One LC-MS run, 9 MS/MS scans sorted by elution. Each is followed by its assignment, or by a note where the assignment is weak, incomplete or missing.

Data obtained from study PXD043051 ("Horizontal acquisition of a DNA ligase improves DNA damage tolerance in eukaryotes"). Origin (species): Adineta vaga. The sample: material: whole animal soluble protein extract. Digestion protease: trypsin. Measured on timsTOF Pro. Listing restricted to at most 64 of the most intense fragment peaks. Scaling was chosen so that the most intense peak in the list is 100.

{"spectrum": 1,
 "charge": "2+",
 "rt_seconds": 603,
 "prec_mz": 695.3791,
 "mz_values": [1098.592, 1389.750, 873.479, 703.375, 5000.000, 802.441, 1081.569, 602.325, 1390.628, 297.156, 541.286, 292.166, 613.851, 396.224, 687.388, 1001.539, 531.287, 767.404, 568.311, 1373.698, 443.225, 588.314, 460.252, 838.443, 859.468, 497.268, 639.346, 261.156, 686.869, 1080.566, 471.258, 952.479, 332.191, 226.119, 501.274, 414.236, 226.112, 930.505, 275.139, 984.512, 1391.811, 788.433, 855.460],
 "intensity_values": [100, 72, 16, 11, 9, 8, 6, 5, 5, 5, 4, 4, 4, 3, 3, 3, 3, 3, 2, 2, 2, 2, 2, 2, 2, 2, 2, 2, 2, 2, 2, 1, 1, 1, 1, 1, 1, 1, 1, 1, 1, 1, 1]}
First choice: YKPQAVTAAQANK (confidence 99%)
Elemental formula: C61H100N18O19 | Precursor error: +1.8 ppm
Peaks accounted for: int PQ 226.119; y2 261.156; b2-NH3 275.139; b2 292.166; int PQA 297.156; y3 332.191; int PQAV 396.224; y4-NH3 443.225; y4 460.252; y10(2+) 501.274; y5 531.287; y11-NH3(2+) 541.286; int PQAVTA 568.311; b5 588.314; y6 602.325; y12(2+) 613.851; precursor-NH3(2+) 686.869; b6 687.388; y7 703.375; b7 788.433; y8 802.441; b8 859.468; y9 873.479; b9 930.505; y10-NH3 984.512; y10 1001.539; y11-NH3 1081.569; y11 1098.592; precursor 1389.750

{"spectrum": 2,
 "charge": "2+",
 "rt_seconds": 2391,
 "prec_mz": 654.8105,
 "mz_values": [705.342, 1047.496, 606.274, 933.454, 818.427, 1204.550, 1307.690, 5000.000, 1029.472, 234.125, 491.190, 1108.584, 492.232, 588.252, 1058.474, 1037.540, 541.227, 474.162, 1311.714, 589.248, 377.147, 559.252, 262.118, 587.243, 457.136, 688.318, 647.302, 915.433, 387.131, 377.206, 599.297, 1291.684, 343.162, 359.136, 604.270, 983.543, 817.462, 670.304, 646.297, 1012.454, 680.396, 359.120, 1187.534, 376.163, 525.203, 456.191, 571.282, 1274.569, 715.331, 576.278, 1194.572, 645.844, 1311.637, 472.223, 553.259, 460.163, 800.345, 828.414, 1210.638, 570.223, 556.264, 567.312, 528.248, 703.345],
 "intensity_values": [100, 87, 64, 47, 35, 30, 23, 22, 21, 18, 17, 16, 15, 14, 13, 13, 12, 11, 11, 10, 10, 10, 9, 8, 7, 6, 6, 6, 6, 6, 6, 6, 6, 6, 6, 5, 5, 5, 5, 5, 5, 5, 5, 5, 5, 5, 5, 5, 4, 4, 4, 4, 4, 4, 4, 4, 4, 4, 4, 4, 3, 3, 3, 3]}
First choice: KC[Carbamidomethyl]SDISIENDK (confidence 90%)
Elemental formula: C52H89N15O22S | Precursor error: +2.8 ppm
Peaks accounted for: int END 359.120; b3-NH3 359.136; b3 376.163; b4-NH3 474.162; b4 491.190; a5 576.278; b5-NH3 587.243; b5 604.270; precursor-NH3(2+) 646.297; y6-NH3 688.318; y6 705.342; y7 818.427; b8-H2O 915.433; y8 933.454; b9-H2O 1029.472; b9 1047.496

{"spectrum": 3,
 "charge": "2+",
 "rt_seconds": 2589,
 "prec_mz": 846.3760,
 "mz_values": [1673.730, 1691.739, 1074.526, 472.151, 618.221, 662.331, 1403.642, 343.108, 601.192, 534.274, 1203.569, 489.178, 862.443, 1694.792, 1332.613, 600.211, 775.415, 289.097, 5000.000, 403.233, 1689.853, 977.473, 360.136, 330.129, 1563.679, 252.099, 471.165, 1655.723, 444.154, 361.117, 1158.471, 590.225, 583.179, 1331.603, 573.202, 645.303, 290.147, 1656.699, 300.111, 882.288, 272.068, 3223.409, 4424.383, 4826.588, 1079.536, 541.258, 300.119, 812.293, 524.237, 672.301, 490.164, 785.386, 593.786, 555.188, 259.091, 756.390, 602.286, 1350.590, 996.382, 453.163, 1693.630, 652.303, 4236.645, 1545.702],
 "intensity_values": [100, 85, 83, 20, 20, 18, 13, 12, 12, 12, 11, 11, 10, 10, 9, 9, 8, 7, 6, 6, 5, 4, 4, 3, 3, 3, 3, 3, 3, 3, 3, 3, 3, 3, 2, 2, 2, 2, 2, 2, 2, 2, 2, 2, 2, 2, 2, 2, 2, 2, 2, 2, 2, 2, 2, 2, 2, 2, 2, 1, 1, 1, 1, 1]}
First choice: QC[Carbamidomethyl]AEEPDSIQMIDR (confidence 99%)
Elemental formula: C67H110N20O27S2 | Precursor error: +4.9 ppm
Peaks accounted for: int EE 259.091; b2-NH3 272.068; b2 289.097; y2 290.147; int PDS 300.119; int AEE 330.129; b3-NH3 343.108; b3 360.136; int C[Carbamidomethyl]AE 361.117; y3 403.233; b4-H2O 471.165; b4-NH3 472.151; b4 489.178; int C[Carbamidomethyl]AEE 490.164; y4 534.274; a5 590.225; b5-H2O 600.211; b5-NH3 601.192; y10(2+) 602.286; b5 618.221; y5-NH3 645.303; y5 662.331; int PDSIQM 672.301; y6 775.415; b7-H2O 812.293; y7 862.443; y8 977.473; y9 1074.526; b10 1158.471; y10 1203.569; y11 1332.613; y12 1403.642; y13 1563.679; precursor 1691.739

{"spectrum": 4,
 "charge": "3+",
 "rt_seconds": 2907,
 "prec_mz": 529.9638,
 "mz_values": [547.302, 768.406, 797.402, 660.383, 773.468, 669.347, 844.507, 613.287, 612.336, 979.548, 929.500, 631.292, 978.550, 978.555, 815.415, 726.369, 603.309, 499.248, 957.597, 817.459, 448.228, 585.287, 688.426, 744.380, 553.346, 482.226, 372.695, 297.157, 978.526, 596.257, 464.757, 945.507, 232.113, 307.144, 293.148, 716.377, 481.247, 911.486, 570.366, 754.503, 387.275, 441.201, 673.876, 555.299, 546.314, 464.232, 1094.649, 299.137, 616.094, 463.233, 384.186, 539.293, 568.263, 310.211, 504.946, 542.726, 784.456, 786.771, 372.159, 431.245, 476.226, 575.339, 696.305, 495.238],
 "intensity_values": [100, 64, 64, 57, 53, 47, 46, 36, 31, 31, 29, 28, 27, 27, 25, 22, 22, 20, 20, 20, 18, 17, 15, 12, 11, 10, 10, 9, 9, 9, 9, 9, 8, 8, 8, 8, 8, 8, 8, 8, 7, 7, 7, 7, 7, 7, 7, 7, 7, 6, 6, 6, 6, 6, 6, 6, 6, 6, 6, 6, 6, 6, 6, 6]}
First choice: EINHHLALIC[Carbamidomethyl]VLR (confidence 99%)
Elemental formula: C70H118N22O18S | Precursor error: -1.2 ppm
Peaks accounted for: b5-H2O(2+) 307.144; b6(2+) 372.695; y3 387.275; b8(2+) 464.757; b4-H2O 476.226; y4 547.302; b5-H2O 613.287; b5 631.292; y5 660.383; b6-H2O 726.369; b6 744.380; y6 773.468; b7-H2O 797.402; b7 815.415; y7 844.507; b8-NH3 911.486; y8 957.597; y9 1094.649

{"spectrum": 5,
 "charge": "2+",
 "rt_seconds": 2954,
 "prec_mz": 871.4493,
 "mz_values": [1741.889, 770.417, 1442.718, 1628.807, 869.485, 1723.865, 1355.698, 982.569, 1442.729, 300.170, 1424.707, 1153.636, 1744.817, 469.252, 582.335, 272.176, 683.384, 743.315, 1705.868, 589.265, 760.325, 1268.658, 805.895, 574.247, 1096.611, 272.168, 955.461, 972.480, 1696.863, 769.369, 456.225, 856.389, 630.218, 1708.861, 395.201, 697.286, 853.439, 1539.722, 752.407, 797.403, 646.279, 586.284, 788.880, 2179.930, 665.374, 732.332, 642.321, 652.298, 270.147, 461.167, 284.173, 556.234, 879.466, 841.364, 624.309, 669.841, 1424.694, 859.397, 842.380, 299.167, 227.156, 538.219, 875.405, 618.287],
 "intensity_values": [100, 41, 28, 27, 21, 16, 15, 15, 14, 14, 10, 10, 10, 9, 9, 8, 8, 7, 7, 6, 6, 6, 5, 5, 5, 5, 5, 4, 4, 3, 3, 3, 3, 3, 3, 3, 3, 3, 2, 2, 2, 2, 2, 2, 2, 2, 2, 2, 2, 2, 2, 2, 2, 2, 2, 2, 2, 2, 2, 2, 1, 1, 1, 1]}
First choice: IWSSDGNLVSTLGQHK (confidence 99%)
Elemental formula: C76H120N22O25 | Precursor error: +2.6 ppm
Peaks accounted for: a2 272.176; y2 284.173; b2 300.170; y3-NH3 395.201; b4-H2O 456.225; y4 469.252; y5 582.335; b5 589.265; a6 618.287; b6 646.279; y6-H2O 665.374; y13-NH3(2+) 669.841; y6 683.384; a7 732.332; y7-H2O 752.407; b7 760.325; y7 770.417; y15-H2O(2+) 805.895; b8-NH3 856.389; y8 869.485; b9-NH3 955.461; b9 972.480; y9 982.569; y10 1096.611; y11 1153.636; y12 1268.658; y13 1355.698; y14-H2O 1424.707; y14 1442.729; y15 1628.807; precursor 1741.889

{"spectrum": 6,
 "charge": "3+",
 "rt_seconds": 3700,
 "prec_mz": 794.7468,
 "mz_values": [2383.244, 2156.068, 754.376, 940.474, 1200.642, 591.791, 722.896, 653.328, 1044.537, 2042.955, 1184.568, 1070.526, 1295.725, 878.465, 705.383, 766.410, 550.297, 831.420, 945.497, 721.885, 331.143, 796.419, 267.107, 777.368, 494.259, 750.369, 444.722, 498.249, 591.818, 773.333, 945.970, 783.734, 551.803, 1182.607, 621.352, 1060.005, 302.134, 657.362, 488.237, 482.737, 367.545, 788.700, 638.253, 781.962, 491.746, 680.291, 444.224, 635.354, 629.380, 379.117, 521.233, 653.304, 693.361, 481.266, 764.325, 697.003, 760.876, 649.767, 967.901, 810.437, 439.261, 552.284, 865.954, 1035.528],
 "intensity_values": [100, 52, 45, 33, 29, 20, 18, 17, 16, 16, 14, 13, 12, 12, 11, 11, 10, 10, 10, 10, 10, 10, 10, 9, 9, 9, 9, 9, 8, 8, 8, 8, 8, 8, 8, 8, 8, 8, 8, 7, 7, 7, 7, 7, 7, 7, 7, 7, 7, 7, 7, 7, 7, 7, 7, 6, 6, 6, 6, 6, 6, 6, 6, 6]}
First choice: ILHEAEGHVITIESVTSEVYR (confidence 99%)
Elemental formula: C105H168N28O35 | Precursor error: -1.7 ppm
Peaks accounted for: b8(2+) 444.224; b10(2+) 550.297; b11-H2O(2+) 591.818; y5 653.328; b12(2+) 657.362; b6 693.361; b13(2+) 721.885; y6 754.376; y8 940.474; y17(2+) 945.497; y10 1182.607; b11 1200.642; b12-H2O 1295.725; y19 2156.068

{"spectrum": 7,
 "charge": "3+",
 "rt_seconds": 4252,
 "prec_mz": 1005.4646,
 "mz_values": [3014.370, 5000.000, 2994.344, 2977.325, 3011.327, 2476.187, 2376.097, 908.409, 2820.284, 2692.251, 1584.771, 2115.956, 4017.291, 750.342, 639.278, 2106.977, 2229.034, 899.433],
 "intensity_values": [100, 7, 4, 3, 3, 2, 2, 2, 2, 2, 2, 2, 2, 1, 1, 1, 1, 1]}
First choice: GHESEVFIC[Carbamidomethyl]AWNPTHDLLASGSGDSTAR (confidence 90%)
Elemental formula: C128H192N38O45S | Precursor error: +3.2 ppm
Peaks accounted for: b6 639.278; y8 750.342; b8 899.433; y10 908.409; y16 1584.771; b18 2106.977; y20 2115.956; y21 2229.034; y22 2376.097; y26 2820.284; precursor 3014.370

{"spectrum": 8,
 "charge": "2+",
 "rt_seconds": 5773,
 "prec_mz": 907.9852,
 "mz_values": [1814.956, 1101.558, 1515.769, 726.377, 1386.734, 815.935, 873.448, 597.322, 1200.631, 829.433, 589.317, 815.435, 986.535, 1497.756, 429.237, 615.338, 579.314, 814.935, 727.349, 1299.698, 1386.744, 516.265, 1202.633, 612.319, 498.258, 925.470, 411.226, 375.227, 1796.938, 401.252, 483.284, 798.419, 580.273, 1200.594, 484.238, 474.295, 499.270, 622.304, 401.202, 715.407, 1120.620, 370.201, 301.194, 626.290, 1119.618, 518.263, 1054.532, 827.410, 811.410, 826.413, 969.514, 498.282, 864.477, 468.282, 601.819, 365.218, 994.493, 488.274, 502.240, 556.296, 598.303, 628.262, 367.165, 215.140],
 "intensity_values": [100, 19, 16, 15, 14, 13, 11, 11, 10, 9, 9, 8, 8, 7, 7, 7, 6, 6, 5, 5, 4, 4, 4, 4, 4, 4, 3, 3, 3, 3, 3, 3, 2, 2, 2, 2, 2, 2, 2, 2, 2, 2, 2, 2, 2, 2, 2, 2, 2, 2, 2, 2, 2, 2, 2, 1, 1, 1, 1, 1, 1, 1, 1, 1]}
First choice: SVLESVVDLFHDVVEK (confidence 50%); alternatively SVIESVVDLFHDVVEK (confidence 50%)
Peaks accounted for (best match): y3 375.227; int SVVD 401.202; b4-H2O 411.226; b4 429.237; y4 474.295; a5 488.274; b5-H2O 498.258; b5 516.265; y5 589.317; b6-H2O 597.322; b6 615.338; y6 726.377; y14(2+) 814.935; y14(2+) iso1 815.435; y14(2+) iso2 815.935; b8 829.433; y15(2+) 864.477; y7 873.448; y8-NH3 969.514; y8 986.535; y9 1101.558; y10 1200.631; y11 1299.698; y12 1386.734; y13-H2O 1497.756; y13 1515.769; precursor 1814.956

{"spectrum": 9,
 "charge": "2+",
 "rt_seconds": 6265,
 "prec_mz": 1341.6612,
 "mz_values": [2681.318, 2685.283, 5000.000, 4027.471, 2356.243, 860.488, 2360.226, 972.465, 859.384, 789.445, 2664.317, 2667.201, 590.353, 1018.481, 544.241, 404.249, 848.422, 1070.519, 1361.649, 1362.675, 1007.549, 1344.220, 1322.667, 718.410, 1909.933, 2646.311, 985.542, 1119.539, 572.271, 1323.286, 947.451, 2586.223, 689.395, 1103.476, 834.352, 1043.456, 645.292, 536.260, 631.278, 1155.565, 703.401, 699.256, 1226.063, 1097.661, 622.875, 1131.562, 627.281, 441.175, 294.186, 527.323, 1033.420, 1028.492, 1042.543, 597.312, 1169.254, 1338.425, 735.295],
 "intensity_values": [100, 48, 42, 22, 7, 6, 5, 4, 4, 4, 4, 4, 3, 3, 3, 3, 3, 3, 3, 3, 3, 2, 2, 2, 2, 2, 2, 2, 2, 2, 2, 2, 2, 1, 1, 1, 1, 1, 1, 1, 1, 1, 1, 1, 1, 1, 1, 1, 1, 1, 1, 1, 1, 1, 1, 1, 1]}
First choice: WDIETVDLFELNEAFAAQSVAVSK (confidence 90%)
Elemental formula: C122H184N28O40 | Precursor error: -5.4 ppm
Peaks accounted for: y4 404.249; b4 544.241; y6 590.353; b5-H2O 627.281; b5 645.292; y7 718.410; y8 789.445; b7 859.384; y9 860.488; b8 972.465; y10 1007.549; b9 1119.539; b11 1361.649